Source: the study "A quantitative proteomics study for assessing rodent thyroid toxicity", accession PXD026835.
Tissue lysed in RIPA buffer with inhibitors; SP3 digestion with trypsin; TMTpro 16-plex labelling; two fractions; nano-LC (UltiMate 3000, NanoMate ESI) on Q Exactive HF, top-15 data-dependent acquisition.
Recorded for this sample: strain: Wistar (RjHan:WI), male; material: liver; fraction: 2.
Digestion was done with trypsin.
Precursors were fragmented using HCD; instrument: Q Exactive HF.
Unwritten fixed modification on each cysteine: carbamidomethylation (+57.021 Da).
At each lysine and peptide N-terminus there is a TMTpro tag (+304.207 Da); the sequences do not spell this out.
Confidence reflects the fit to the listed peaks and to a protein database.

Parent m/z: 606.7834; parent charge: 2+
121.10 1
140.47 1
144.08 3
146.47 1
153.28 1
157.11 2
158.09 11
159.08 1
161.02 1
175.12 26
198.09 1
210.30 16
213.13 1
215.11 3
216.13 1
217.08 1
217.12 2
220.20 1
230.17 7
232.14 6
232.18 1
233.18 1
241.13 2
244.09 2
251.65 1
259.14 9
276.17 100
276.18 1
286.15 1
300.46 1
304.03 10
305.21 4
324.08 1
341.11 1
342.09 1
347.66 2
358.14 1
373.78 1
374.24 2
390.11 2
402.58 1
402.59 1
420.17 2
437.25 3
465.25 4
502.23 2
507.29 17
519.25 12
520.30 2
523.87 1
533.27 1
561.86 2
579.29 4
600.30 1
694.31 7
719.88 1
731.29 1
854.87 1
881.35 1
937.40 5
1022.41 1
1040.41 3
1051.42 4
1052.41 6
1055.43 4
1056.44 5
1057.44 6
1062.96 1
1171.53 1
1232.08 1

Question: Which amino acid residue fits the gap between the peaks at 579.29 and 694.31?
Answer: For a gap of 115.02, the match is aspartate (D), with residue mass 115.03.

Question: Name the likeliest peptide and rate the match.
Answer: CNDQDTR 98%

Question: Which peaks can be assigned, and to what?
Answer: {"276.17": "y2", "175.12": "y1", "519.25": "y4", "158.09": "y1-NH3", "259.14": "y2-NH3", "694.31": "b3", "937.40": "b5", "465.25": "b1", "305.21": "tag ion", "579.29": "b2", "437.25": "a1", "502.23": "y4-NH3", "244.09": "int. DQ", "157.11": "y1-H2O", "731.29": "y6-NH3", "217.08": "int. DT", "358.14": "int. NDQ"}

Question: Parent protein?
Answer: Fibronectin (Fn1, P04937), residues 232 to 238.

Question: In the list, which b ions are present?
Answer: b1, b2, b3 and b5.

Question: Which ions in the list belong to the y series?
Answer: y1, y2 and y4.

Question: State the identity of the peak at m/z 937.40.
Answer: The ion b5 accounts for m/z 937.40: the first 5 residues (CNDQD), charge 1+.